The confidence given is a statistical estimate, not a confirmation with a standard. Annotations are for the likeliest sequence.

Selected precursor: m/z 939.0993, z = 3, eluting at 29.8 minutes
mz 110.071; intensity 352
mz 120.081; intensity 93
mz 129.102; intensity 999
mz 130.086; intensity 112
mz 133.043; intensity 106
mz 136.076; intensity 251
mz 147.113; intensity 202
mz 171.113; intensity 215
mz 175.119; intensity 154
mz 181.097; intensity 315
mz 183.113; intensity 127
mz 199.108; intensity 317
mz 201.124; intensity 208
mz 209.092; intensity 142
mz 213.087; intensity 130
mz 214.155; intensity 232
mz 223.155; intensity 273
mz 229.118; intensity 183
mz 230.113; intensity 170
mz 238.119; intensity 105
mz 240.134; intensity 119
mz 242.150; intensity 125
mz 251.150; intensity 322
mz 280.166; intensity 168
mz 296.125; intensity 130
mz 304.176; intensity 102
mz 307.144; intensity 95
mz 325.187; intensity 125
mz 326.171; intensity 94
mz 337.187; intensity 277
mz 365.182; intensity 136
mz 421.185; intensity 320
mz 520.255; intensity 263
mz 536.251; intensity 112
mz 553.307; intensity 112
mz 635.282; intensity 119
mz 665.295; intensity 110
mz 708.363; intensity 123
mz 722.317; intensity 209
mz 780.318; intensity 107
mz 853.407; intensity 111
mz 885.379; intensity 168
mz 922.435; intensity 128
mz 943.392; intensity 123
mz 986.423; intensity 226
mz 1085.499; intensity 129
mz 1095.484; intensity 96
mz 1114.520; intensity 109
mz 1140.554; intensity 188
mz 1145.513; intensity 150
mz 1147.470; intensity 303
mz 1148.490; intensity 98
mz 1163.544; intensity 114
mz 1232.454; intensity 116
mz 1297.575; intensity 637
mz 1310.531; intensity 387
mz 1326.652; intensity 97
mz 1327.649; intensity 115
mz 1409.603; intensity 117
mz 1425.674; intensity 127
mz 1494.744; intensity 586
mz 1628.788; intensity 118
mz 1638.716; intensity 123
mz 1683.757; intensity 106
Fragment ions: y1-H2O = 129.102; y12 = 1297.575; y4 = 421.185; y5 = 520.255; immonium Y = 136.076; y9 = 986.423; y7 = 722.317; a2 = 201.124; y1 = 147.113; b2 = 229.118; y8 = 885.379; y20^2 = 1145.513; y10 = 1085.499; y13 = 1425.674; y6 = 635.282; y1-NH3 = 130.086; b10-H2O = 1114.520; y15 = 1683.757; immonium C(cam) = 133.043; y2 = 307.144; b3 = 326.171
Suggested sequence: IDPTVTM[Oxidation]MQVEEKPDVTYSDVGGC[Carbamidomethyl]K
Confidence: 0.55
Competing matches: IDPTVTMM[Oxidation]QVEEKPDVTYSDVGGC[Carbamidomethyl]K, 0.45
The doubt is over which residue is modified.
Protein: 26S proteasome regulatory subunit 7 (PSMC2, P35998); Species: Homo sapiens

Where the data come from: Origin (species): Homo sapiens. Sample details: strain: U2OS; material: cells; genotype: TMEM55B wild type-GFP expression (adenovirus); treatment: sodium arsenite; dose: 300 µM; time: 2 h; extract: GFP pull-down, gel band, chymotrypsin digest. Spectra were recorded on Orbitrap Fusion Lumos using HCD fragmentation.